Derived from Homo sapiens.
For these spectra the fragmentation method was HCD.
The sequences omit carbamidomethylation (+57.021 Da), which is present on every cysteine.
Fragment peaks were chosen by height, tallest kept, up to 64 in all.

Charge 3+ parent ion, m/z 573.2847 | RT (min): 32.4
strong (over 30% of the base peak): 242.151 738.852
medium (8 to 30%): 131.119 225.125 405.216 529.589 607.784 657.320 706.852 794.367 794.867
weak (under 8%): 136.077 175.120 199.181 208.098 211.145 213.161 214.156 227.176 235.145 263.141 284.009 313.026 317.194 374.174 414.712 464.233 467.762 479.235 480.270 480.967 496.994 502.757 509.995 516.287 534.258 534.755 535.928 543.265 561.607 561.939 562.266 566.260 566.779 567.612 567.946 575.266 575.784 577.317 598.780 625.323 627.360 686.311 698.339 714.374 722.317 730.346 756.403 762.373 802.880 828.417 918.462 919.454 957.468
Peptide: LQYVEQENHLM[+15.9949]AAR
Confidence: 0.99
Mods: oxidation on M11; Elemental formula: C73H116N22O24S; Theoretical neutral mass: 1716.8254 Da; Share of listed intensity explained: 80%; Source protein: Pre-mRNA-processing factor 39 (PRPF39, Q86UA1); Species: Homo sapiens; Neutral mass: 1716.832 Da
Peak identities: imm. Y = 136.077, y1 = 175.120, a2 = 214.156, b2-17 = 225.125, internal YV-28 = 235.145, b2 = 242.151, internal YV = 263.141, y3 = 317.194, b3 = 405.216, y7^2+ = 414.712, y4 = 464.233, y8^2+ = 479.235, y9-18^2+ = 534.258, y9-17^2+ = 534.755, y9^2+ = 543.265, b9-18^2+ = 562.266, prec-17^3+ = 567.612, prec-17^3+ isotope = 567.946, y10-64^2+ = 575.784, y5 = 577.317, y10-18^2+ = 598.780, y10^2+ = 607.784, y11-64^2+ = 625.323, y11^2+ = 657.320, y12-64^2+ = 706.852, y6 = 714.374, y12-17^2+ = 730.346, y12^2+ = 738.852, y13-17^2+ = 794.367, y13-17^2+ isotope = 794.867, y13^2+ = 802.880, y7 = 828.417, y8 = 957.468